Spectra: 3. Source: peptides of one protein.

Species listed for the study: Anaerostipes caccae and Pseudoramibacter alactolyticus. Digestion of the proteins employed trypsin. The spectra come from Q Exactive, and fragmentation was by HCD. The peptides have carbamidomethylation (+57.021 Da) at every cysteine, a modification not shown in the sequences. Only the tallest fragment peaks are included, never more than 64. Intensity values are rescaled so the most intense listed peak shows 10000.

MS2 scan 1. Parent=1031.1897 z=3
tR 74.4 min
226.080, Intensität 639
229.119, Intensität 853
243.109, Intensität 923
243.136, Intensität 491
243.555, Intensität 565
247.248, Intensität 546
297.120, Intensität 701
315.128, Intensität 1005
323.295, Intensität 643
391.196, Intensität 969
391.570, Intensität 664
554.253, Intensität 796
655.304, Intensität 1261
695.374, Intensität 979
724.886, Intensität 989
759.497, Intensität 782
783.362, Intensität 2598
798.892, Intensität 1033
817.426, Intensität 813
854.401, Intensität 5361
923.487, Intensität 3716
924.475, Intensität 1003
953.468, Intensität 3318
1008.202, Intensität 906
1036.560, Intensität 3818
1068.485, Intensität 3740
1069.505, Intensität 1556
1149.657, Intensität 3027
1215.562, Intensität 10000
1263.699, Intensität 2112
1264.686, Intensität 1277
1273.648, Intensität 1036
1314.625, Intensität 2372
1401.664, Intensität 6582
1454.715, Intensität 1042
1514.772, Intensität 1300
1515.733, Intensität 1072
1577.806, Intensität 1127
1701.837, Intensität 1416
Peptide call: LTIHETLDLLNQGELSVFDVAQTYTDR, near certain
Assigned peaks: 229.119 [LD internal] | 243.109 [NQ internal] | 297.120 [QGE-H2O internal] | 315.128 [QGE internal] | 391.196 [y3] | 554.253 [y4] | 655.304 [y5] | 695.374 [b6] | 724.886 [b13++] | 783.362 [y6] | 854.401 [y7] | 923.487 [b8] | 953.468 [y8] | 1036.560 [b9] | 1068.485 [y9] | 1149.657 [b10] | 1215.562 [y10] | 1263.699 [b11] | 1314.625 [y11] | 1401.664 [y12] | 1514.772 [y13] | 1577.806 [b14]

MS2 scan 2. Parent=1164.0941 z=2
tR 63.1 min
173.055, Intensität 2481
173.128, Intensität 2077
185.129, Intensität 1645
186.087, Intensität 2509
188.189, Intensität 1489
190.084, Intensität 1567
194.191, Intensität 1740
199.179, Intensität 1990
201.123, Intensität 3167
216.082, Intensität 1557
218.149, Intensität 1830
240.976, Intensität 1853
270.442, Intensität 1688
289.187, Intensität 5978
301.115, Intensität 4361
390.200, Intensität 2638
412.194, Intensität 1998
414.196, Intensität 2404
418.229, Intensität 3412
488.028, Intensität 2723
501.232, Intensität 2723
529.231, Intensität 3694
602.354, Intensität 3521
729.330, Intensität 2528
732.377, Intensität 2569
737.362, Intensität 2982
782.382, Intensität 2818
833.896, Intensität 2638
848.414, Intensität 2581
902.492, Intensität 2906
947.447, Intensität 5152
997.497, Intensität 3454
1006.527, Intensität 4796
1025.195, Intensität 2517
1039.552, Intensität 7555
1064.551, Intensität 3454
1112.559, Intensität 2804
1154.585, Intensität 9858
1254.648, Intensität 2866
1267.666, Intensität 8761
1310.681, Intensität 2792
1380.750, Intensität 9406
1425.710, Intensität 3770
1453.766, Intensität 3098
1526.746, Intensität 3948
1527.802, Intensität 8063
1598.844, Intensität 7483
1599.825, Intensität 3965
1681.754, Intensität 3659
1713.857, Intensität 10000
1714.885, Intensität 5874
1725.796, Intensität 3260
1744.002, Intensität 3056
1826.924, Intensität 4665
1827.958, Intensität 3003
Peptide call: SLDGQLDAFLLDHTAQALEAAK, near certain
Assigned peaks: 173.055 [DG internal] | 173.128 [a2] | 185.129 [AL internal] | 186.087 [GQ internal] | 201.123 [b2] | 218.149 [y2] | 289.187 [y3] | 301.115 [DGQ internal] | 414.196 [LDGQ internal] | 418.229 [y4] | 501.232 [b5] | 602.354 [y6] | 902.492 [y9] | 947.447 [b9] | 1006.527 [y19++] | 1039.552 [y10] | 1154.585 [y11] | 1267.666 [y12] | 1380.750 [y13] | 1425.710 [b13] | 1526.746 [b14] | 1527.802 [y14] | 1598.844 [y15]

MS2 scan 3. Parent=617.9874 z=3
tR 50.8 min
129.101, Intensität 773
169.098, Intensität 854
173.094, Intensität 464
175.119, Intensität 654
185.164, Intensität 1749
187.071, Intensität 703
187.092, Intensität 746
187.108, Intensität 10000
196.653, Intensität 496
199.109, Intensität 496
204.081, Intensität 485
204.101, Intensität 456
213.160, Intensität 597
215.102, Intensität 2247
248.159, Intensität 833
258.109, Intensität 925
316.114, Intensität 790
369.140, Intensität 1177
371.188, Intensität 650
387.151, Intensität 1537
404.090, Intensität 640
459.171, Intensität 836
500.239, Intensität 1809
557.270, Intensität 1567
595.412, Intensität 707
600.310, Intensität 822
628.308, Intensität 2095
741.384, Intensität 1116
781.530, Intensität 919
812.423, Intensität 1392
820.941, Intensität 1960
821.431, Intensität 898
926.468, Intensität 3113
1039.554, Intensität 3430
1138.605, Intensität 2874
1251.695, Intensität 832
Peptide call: DVEDAAIVLNAIAGHDTK, near certain
Assigned peaks: 129.101 [y1-H2O] | 173.094 [y3-H2O++] | 185.164 [IV-CO internal] | 187.071 [DA internal] | 187.108 [a2] | 213.160 [IV internal] | 215.102 [b2] | 248.159 [y2] | 258.109 [DAA internal] | 316.114 [EDA internal] | 371.188 [DAAI internal] | 387.151 [EDAA internal] | 459.171 [b4] | 500.239 [y4] | 557.270 [y5] | 628.308 [y6] | 741.384 [y7] | 812.423 [y8] | 926.468 [b9] | 1039.554 [y10] | 1138.605 [y11] | 1251.695 [y12]

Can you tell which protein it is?
Glutamyl-tRNA(Gln) amidotransferase subunit A (gatA, E6MEU2, Pseudoramibacter alactolyticus).

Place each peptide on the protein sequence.
LTIHETLDLLNQGELSVFDVAQTYTDR (6-32), SLDGQLDAFLLDHTAQALEAAK (35-56), DVEDAAIVLNAIAGHDTK (216-233).

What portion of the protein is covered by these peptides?
67 of its 483 residues (14%).